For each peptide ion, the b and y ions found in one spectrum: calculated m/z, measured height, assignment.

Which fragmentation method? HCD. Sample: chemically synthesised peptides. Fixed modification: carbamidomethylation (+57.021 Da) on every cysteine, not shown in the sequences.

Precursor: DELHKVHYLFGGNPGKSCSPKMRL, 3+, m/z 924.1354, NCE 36
[
ion 245.077: 29 <b2>
ion 288.203: 7 <y2>
ion 419.243: 8 <y3>
ion 489.747: 6 <y8²⁺>
ion 495.220: 35 <b4>
ion 511.756: 9 <b8²⁺>
ion 553.794: 16 <y9²⁺>
ion 568.298: 15 <b9²⁺>
ion 582.305: 11 <y10²⁺>
ion 623.315: 36 <b5>
ion 630.831: 64 <y11²⁺>
ion 641.833: 8 <b10²⁺>
ion 644.391: 36 <y5>
ion 687.853: 4 <y12²⁺>
ion 722.383: 31 <b6>
ion 731.423: 29 <y6>
ion 744.874: 10 <y14²⁺>
ion 755.875: 13 <b13²⁺>
ion 818.408: 10 <y15²⁺>
ion 832.913: 4 <b15²⁺>
ion 859.442: 15 <b7>
ion 874.950: 11 <y16²⁺>
ion 891.454: 40 <y7>
ion 956.482: 15 <y17²⁺>
ion 978.486: 100 <y8>
ion 1025.011: 17 <y18²⁺>
ion 1074.546: 8 <y19²⁺>
ion 1106.581: 13 <y9>
ion 1135.589: 7 <b9>
ion 1138.593: 11 <y20²⁺>
ion 1163.602: 25 <y10>
ion 1260.655: 36 <y11>
ion 1488.741: 6 <y14>
]

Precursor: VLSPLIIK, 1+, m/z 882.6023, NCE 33
[
ion 147.113: 14 <y1>
ion 213.160: 15 <b2>
ion 260.197: 26 <y2>
ion 300.192: 25 <b3>
ion 373.281: 36 <y3>
ion 397.245: 22 <b4>
ion 486.365: 7 <y4>
ion 510.329: 89 <b5>
ion 583.418: 100 <y5>
ion 623.413: 64 <b6>
ion 670.450: 50 <y6>
ion 736.497: 12 <b7>
]

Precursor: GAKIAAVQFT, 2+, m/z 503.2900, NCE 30
[
ion 120.066: 66 <y1>
ion 129.066: 10 <b2>
ion 256.663: 2 <b6²⁺>
ion 257.161: 11 <b3>
ion 267.134: 86 <y2>
ion 306.197: 16 <b7²⁺>
ion 370.245: 19 <b4>
ion 395.193: 9 <y3>
ion 441.282: 27 <b5>
ion 443.761: 3 <b9²⁺>
ion 512.319: 75 <b6>
ion 611.388: 100 <b7>
ion 739.446: 74 <b8>
]

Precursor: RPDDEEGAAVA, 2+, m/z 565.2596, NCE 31
[
ion 189.123: 15 <y2>
ion 254.161: 2 <b2>
ion 369.188: 2 <b3>
ion 371.654: 1 <b6²⁺>
ion 400.164: 11 <b7²⁺>
ion 435.683: 24 <b8²⁺>
ion 471.202: 12 <b9²⁺>
ion 484.215: 2 <b4>
ion 520.736: 1 <b10²⁺>
ion 613.258: 2 <b5>
ion 742.300: 3 <b6>
ion 799.322: 17 <b7>
ion 870.359: 38 <b8>
ion 941.396: 100 <b9>
ion 1040.464: 2 <b10>
]

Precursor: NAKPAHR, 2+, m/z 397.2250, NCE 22
[
ion 175.119: 7 <y1>
ion 186.087: 7 <b2>
ion 304.685: 18 <y5²⁺>
ion 314.182: 3 <b3>
ion 340.204: 7 <y6²⁺>
ion 383.215: 1 <y3>
ion 480.268: 100 <y4>
ion 608.363: 11 <y5>
ion 619.331: 4 <b6>
ion 679.400: 1 <y6>
]

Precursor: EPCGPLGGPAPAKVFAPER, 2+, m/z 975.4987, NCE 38
[
ion 175.119: 36 <y1>
ion 227.103: 8 <b2>
ion 304.162: 4 <y2>
ion 387.133: 8 <b3>
ion 401.214: 42 <y3>
ion 472.251: 31 <y4>
ion 507.790: 9 <y9²⁺>
ion 619.320: 41 <y5>
ion 620.346: 13 <y12²⁺>
ion 648.857: 9 <y13²⁺>
ion 718.388: 31 <y6>
ion 753.925: 5 <y15²⁺>
ion 782.436: 10 <y16²⁺>
ion 846.483: 17 <y7>
ion 917.520: 11 <y8>
ion 1014.573: 95 <y9>
ion 1085.610: 12 <y10>
ion 1182.663: 76 <y11>
ion 1239.684: 62 <y12>
ion 1296.706: 100 <y13>
ion 1409.790: 17 <y14>
ion 1506.843: 11 <y15>
ion 1563.864: 16 <y16>
ion 1723.895: 9 <y17>
]

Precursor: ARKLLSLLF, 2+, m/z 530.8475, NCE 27
[
ion 166.086: 40 <y1>
ion 228.146: 3 <b2>
ion 279.170: 36 <y2>
ion 291.708: 2 <b5²⁺>
ion 335.224: 5 <b6²⁺>
ion 356.240: 3 <b3>
ion 391.766: 45 <b7²⁺>
ion 448.308: 100 <b8²⁺>
ion 469.325: 9 <b4>
ion 582.409: 23 <b5>
ion 669.441: 12 <b6>
ion 782.525: 63 <b7>
ion 895.609: 20 <b8>
]

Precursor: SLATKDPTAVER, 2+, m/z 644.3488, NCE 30
[
ion 175.119: 13 <y1>
ion 201.123: 32 <b2>
ion 272.160: 20 <b3>
ion 304.162: 3 <y2>
ion 373.208: 9 <b4>
ion 403.230: 2 <y3>
ion 458.248: 9 <y8²⁺>
ion 474.267: 2 <y4>
ion 501.303: 2 <b5>
ion 508.772: 17 <y9²⁺>
ion 544.291: 36 <y10²⁺>
ion 575.315: 3 <y5>
ion 600.833: 2 <y11²⁺>
ion 616.330: 26 <b6>
ion 672.367: 100 <y6>
ion 787.394: 56 <y7>
ion 915.489: 24 <y8>
ion 1016.537: 20 <y9>
ion 1087.574: 15 <y10>
]

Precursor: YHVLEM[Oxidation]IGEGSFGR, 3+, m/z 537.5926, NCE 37
[
ion 175.119: 19 <y1>
ion 232.140: 13 <y2>
ion 301.130: 58 <b2>
ion 321.666: 3 <b5²⁺>
ion 379.209: 15 <y3>
ion 395.184: 12 <b6²⁺>
ion 400.198: 53 <b3>
ion 466.241: 15 <y4>
ion 513.282: 20 <b4>
ion 523.262: 93 <y5>
ion 642.325: 52 <b5>
ion 652.305: 40 <y6>
ion 709.326: 100 <y7>
ion 789.360: 39 <b6>
ion 822.410: 18 <y8>
ion 902.444: 1 <b7>
]

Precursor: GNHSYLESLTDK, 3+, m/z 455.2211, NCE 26
[
ion 147.113: 13 <y1>
ion 238.639: 5 <y4²⁺>
ion 262.140: 21 <y2>
ion 280.117: 3 <b5²⁺>
ion 282.155: 7 <y5²⁺>
ion 309.131: 5 <b3>
ion 336.659: 5 <b6²⁺>
ion 363.187: 62 <y3>
ion 396.163: 9 <b4>
ion 401.180: 2 <b7²⁺>
ion 403.219: 2 <y7²⁺>
ion 444.696: 2 <b8²⁺>
ion 476.271: 25 <y4>
ion 559.226: 32 <b5>
ion 563.304: 100 <y5>
ion 672.310: 27 <b6>
ion 692.346: 60 <y6>
ion 801.353: 8 <b7>
ion 805.430: 4 <y7>
ion 888.385: 4 <b8>
]

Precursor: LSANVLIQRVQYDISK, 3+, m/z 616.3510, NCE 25
[
ion 201.123: 20 <b2>
ion 234.145: 1 <y2>
ion 347.229: 5 <y3>
ion 386.203: 5 <b4>
ion 485.272: 9 <b5>
ion 504.777: 5 <y8²⁺>
ion 568.807: 11 <y9²⁺>
ion 598.356: 2 <b6>
ion 625.349: 30 <y10²⁺>
ion 681.891: 87 <y11²⁺>
ion 731.425: 26 <y12²⁺>
ion 753.378: 2 <y6>
ion 788.446: 41 <y13²⁺>
ion 823.965: 100 <y14²⁺>
ion 867.481: 81 <y15²⁺>
]